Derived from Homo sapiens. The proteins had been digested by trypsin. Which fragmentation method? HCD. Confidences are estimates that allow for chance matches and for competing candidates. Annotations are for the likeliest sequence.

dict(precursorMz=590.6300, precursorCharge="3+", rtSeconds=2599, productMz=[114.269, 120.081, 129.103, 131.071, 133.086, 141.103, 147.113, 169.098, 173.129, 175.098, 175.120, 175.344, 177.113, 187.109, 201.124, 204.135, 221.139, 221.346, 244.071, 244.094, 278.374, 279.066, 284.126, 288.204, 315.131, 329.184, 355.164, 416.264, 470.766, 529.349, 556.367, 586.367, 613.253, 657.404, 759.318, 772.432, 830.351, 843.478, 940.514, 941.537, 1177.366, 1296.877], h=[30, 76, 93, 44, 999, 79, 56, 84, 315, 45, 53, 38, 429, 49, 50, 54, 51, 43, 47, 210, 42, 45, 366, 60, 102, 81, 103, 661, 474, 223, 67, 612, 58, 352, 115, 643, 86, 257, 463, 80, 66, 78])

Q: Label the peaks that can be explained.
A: 175.12 y1 | 288.20 y2 | 416.26 y4 | 529.35 y5 | 586.37 y6 | 657.40 y7 | 772.43 y8 | 843.48 y9 | 940.51 y10 | 470.77 y10²⁺ | 201.12 b2 | 329.18 b3 | 759.32 b7 | 830.35 b8 | 613.25 b6-NH3 | 173.13 a2 | 141.10 internal AP-CO | 169.10 internal AP | 244.09 internal QD | 284.13 internal PAD | 315.13 internal ADAG | 355.16 internal APAD

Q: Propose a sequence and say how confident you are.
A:
1. SLQDDAEAPADAGLGALR: secure, 99%